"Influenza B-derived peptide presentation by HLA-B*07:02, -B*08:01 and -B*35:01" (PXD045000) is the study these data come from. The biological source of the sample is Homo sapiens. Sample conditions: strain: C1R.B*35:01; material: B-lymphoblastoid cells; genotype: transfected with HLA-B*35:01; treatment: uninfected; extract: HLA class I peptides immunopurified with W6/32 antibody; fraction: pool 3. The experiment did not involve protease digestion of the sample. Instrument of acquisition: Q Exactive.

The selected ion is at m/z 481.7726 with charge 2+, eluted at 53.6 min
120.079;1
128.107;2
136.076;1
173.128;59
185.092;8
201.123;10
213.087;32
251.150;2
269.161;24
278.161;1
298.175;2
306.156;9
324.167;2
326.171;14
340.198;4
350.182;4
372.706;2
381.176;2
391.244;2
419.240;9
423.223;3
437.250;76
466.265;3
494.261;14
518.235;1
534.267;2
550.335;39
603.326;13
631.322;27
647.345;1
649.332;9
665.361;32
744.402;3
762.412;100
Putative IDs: {"SLPDIPAHL": "99%"}
Calculated mass: 961.5233 Da
Error: +7.6 ppm
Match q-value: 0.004
Species: Homo sapiens
Observed mass: 961.531 Da
Residues the ladder does not order: S1-L2, H8-L9
Peak assignments: 269.161 = y2 +HL | 340.198 = y3 +A | 437.250 = y4 +P | 550.335 = y5 +I | 665.361 = y6 +D | 762.412 = y7 +P | 201.123 = b2 +SL | 298.175 = b3 +P | 251.150 = y2-H2O | 419.240 = y4-H2O | 647.345 = y6-H2O | 744.402 = y7-H2O | 372.706 = y7-H2O 2+ | 173.128 = a2 | 185.092 = int PD-CO | 213.087 = int PD | 306.156 = int PAH | 326.171 = int LPD | 423.223 = int PDIP | 494.261 = int PDIPA | 631.322 = int PDIPAH